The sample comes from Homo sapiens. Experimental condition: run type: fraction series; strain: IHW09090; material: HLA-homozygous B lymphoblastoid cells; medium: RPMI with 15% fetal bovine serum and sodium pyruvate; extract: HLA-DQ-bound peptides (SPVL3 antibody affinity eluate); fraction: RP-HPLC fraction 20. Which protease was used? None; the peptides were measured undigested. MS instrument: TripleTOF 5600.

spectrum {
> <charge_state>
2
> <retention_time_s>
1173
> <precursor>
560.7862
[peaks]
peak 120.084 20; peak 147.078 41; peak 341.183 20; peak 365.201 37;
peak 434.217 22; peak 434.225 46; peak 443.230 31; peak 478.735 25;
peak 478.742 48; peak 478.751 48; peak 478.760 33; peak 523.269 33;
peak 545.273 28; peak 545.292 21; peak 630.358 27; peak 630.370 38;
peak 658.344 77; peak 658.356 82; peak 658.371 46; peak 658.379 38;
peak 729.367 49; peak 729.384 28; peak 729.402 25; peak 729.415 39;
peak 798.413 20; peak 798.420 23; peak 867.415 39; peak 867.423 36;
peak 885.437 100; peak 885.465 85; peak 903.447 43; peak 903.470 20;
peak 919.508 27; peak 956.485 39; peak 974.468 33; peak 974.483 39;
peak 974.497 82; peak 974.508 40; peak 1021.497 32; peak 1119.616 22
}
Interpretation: FPTAAGLASSAAG
Est. probability: 85%
Mods: none
Formula: C49H77N13O17
Theoretical neutral mass: 1119.5560 Da
Matched intensity: 32%
Cleavages seen: 5 of 12
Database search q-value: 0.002
Protein: Diphosphomevalonate decarboxylase (MVD, P53602)
Residues: 118-130
Taxon: Homo sapiens
Neutral mass: 1119.558 Da
Residues whose order the peaks leave open: F1-G6, A12-G13
Peak annotations:
147.078: y2
341.183: internal PTAA
545.273: b6
630.358: a7
658.356: b7
729.402: b8
798.413: b9-H2O
885.437: b10-H2O
903.447: b10
956.485: b11-H2O
974.497: b11